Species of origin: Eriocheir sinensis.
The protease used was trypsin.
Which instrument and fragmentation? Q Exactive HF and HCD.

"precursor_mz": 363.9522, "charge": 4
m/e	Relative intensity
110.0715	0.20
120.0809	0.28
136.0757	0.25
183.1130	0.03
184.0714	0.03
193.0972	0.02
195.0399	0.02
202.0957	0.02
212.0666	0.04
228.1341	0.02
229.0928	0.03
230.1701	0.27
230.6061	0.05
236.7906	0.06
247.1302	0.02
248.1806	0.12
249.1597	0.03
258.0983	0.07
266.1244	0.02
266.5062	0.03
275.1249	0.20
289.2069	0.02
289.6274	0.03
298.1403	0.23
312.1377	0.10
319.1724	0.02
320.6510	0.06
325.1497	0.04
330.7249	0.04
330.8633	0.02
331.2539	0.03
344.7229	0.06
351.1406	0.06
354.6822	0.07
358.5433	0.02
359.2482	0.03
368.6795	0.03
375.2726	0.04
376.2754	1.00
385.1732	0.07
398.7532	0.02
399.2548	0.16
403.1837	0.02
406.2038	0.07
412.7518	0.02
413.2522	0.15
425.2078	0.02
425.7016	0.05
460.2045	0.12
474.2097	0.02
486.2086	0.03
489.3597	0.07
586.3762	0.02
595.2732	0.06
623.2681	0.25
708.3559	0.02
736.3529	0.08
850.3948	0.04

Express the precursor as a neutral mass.
M = (m/z − 1.00728) × 4 = 1451.780 Da.

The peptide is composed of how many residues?
Residue count: 10.

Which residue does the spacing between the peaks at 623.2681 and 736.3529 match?
That is a gap of 113.0848, so it matches leucine or isoleucine (L/I) (residue mass 113.0841).

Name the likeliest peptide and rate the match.
* HHQGYINNLK[TMT6plex] - 99%

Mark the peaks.
| m/z | ion |
|---|---|
| 110.0715 | immonium H |
| 136.0757 | immonium Y |
| 202.0957 | b3^2 |
| 228.1341 | internal IN |
| 229.0928 | internal NN |
| 230.1701 | tag ion |
| 230.6061 | b4^2 |
| 247.1302 | a2 |
| 266.1244 | internal HQ |
| 275.1249 | b2 |
| 312.1377 | b5^2 |
| 359.2482 | y1-NH3 |
| 368.6795 | b6^2 |
| 376.2754 | y1 |
| 385.1732 | b3-H2O |
| 403.1837 | b3 |
| 425.7016 | b7^2 |
| 460.2045 | b4 |
| 474.2097 | b8-NH3^2 |
| 486.2086 | internal HQGY |
| 489.3597 | y2 |
| 586.3762 | y3-NH3 |
| 595.2732 | a5 |
| 623.2681 | b5 |
| 708.3559 | a6 |
| 736.3529 | b6 |
| 850.3948 | b7 |

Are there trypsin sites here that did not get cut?
It has none.

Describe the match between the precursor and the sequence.
The error is -2.7 ppm, given a calculated m/z of 363.9532.